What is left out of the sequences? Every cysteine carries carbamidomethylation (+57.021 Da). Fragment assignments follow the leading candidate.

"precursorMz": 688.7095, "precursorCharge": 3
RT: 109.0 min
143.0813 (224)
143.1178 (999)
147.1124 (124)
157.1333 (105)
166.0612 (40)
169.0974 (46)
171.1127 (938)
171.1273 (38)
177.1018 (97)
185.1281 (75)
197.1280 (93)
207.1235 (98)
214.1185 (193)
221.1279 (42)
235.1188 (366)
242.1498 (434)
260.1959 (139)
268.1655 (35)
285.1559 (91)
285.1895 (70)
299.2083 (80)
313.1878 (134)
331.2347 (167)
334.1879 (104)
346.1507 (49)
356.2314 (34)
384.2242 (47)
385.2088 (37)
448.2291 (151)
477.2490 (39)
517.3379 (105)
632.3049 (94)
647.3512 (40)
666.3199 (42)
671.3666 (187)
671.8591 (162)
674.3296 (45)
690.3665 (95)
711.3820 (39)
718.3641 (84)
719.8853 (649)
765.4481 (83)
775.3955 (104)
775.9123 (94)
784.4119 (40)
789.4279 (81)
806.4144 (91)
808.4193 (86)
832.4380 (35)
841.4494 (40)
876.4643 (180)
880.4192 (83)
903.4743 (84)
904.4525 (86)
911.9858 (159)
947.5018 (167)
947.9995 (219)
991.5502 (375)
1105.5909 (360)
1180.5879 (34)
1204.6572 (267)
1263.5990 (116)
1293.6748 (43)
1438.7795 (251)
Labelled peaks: 147.1124 (y1) | 260.1959 (y2) | 331.2347 (y3) | 517.3379 (y5) | 765.4481 (y7) | 991.5502 (y9) | 1105.5909 (y10) | 1204.6572 (y11) | 671.3666 (y12 2+) | 1438.7795 (y13) | 719.8853 (y13 2+) | 784.4119 (y14 2+) | 876.4643 (y16 2+) | 911.9858 (y17 2+) | 947.5018 (y18 2+) | 171.1127 (b2) | 242.1498 (b3) | 313.1878 (b4) | 384.2242 (b5) | 711.3820 (y13-NH3 2+) | 775.3955 (y14-H2O 2+) | 832.4380 (y15-NH3 2+) | 903.4743 (y17-NH3 2+) | 143.1178 (a2) | 285.1895 (a4) | 356.2314 (a5) | 143.0813 (AA internal) | 157.1333 (AI-CO internal) | 185.1281 (AI internal) | 207.1235 (PH-CO internal) | 214.1185 (VN internal) | 235.1188 (PH internal) | 334.1879 (PHV internal) | 385.2088 (AAIE internal) | 448.2291 (PHVN internal) | 477.2490 (IEPH internal) | 674.3296 (PHVNPE internal) | 947.9995 (y18 2+ isotope)
Likeliest peptide: AVAAAIEPHVNPETFSVALK (confidence 99%)
Molecular formula: C94H150N24O28
Precursor error: +0.7 ppm
Cleavages seen: 15 of 19
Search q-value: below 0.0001
Taxon: Bdellovibrio bacteriovorus
Precursor neutral mass: 2063.107 Da
Order not shown by the fragments: A1-V2, P12-E13, T14-F15, S16-V17

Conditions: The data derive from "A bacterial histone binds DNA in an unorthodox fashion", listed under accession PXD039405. Recorded for this sample: organism: Bdellovibrio bacteriovorus; material: cells; extract: whole cell extract; method: Q Exactive, HCD, 120 min gradient. Enzyme: trypsin. Precursors were fragmented using HCD.